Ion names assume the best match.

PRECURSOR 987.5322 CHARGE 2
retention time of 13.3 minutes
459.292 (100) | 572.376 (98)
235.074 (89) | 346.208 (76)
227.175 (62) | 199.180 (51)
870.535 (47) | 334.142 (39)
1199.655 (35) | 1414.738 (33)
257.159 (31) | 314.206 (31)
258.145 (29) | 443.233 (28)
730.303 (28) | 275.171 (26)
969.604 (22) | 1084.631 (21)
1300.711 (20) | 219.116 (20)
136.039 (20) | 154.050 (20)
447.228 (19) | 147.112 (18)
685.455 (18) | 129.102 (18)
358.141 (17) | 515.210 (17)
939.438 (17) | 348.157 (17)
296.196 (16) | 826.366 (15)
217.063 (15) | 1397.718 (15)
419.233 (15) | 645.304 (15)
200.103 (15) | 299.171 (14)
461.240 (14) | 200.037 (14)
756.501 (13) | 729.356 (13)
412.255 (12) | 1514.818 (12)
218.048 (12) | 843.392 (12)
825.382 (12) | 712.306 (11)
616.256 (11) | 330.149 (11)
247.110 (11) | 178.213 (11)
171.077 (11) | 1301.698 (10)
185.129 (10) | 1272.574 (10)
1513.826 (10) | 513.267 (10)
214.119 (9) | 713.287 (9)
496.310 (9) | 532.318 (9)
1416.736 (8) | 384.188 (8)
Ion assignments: 147.112 (y1), 275.171 (y2), 346.208 (y3), 459.292 (y4), 572.376 (y5), 685.455 (y6), 756.501 (y7), 870.535 (y8), 969.604 (y9), 1084.631 (y10), 1199.655 (y11), 1300.711 (y12), 1414.738 (y13), 1513.826 (y14), 227.175 (b2), 314.206 (b3), 461.240 (b4), 129.102 (y1-H2O), 257.159 (y2-H2O), 258.145 (y2-NH3), 1397.718 (y13-NH3), 296.196 (b3-H2O), 443.233 (b4-H2O), 496.310 (b5-CH4SO), 1272.574 (b12-NH3), 199.180 (a2), 185.129 (internal AI), 200.103 (internal AQ), 214.119 (internal VN), 217.063 (internal SM[Oxidation]-H2O), 219.116 (internal M[Oxidation]V-CO), 235.074 (internal SM[Oxidation]), 247.110 (internal M[Oxidation]V), 299.171 (internal NAI), 330.149 (internal LSM[Oxidation]-H2O), 334.142 (internal SM[Oxidation]V), 348.157 (internal LSM[Oxidation]), 412.255 (internal NAII), 447.228 (internal LSM[Oxidation]V), 1514.818 (y14 isotope)
Plausible peptides:
1. ILSM[Oxidation]VNTDDVNAIILAQK: 99%
PTMs: oxidation on M4
Precursor mass error: -0.2 ppm
Intensity explained: 78%
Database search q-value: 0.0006

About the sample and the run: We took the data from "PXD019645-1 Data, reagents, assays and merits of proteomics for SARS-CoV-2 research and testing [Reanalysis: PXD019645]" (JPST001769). The peptides come from proteins digested with trypsin. Note that the instrument was Orbitrap Fusion Lumos.